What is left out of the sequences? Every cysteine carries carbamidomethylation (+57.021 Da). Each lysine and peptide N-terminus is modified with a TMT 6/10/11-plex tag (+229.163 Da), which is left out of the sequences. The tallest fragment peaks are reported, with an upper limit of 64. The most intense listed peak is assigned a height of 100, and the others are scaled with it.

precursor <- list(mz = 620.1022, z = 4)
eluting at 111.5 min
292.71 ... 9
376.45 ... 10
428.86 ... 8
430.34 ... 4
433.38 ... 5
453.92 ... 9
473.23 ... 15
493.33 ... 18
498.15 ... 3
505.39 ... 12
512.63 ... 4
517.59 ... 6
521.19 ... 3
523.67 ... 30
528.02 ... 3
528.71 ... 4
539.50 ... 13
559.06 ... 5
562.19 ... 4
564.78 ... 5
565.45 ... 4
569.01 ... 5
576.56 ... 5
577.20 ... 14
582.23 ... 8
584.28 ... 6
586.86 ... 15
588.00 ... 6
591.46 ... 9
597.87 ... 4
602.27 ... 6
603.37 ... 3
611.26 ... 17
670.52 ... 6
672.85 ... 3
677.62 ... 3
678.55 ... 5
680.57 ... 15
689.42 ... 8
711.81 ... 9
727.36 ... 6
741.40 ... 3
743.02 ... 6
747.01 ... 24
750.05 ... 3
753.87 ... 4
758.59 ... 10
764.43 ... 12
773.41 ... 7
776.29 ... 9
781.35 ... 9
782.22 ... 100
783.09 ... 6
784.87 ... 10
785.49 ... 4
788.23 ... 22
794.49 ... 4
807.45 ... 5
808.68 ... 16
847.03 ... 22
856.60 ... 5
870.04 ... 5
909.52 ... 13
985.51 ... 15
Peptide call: IVDLGEEPEKPAPSLVGTAP (90%)
Molecular formula: C106[13C]8H187N23[15N]2O35 | Calculated mass: 2476.3831 Da | Error: -1.4 ppm | Share of listed intensity explained: 13%
Annotation:
* 741.40 = y8
* 909.52 = y10
* 747.01 = y13++
* 670.52 = b4
* 727.36 = b5
* 856.60 = b6
* 985.51 = b7
* 784.87 = b10++
* 794.49 = y9-H2O

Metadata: Sampled organism(s): Homo sapiens. Sample conditions: fraction: 2. Enzyme used for proteolysis: trypsin. Mass spectrometer: Orbitrap Fusion Lumos. Fragmentation method: CID. Fragment m/z values are accurate only to about 0.5.